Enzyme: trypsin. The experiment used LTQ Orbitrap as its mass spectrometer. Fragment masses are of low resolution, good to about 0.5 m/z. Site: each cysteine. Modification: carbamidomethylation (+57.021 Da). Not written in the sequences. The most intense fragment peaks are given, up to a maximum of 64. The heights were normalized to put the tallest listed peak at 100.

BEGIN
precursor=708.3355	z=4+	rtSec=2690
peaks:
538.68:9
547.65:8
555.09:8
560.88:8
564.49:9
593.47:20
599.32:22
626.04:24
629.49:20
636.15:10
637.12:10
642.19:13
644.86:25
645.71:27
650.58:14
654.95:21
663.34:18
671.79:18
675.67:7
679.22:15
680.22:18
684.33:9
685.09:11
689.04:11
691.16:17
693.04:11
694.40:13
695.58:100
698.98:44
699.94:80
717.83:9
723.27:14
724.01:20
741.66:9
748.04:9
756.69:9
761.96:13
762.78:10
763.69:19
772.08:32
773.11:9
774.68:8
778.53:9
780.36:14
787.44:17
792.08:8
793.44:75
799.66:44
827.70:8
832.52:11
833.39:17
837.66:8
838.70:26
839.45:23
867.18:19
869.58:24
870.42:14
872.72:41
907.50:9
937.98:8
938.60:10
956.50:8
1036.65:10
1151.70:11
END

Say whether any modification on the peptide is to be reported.
Yes. Modification list: a heavy SILAC label on K25.

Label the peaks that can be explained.
564.49 [y(6)], 663.34 [y(7)], 778.53 [y(8)], 907.50 [y(9)], 1036.65 [y(10)], 1151.70 [y(11)], 644.86 [y(12)++], 761.96 [y(14)++], 869.58 [y(16)++], 937.98 [y(17)++], 872.72 [y(23)+++], 956.50 [b(8)], 654.95 [b(11)++], 772.08 [b(13)++]

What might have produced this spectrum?
1) NTTHHNNHHSQPHHDEEDVAGLIGK(+6), almost certain

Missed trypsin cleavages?
It has none.

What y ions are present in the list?
y6, y7, y8, y9, y10, y11, y12, y14, y16, y17 and y23.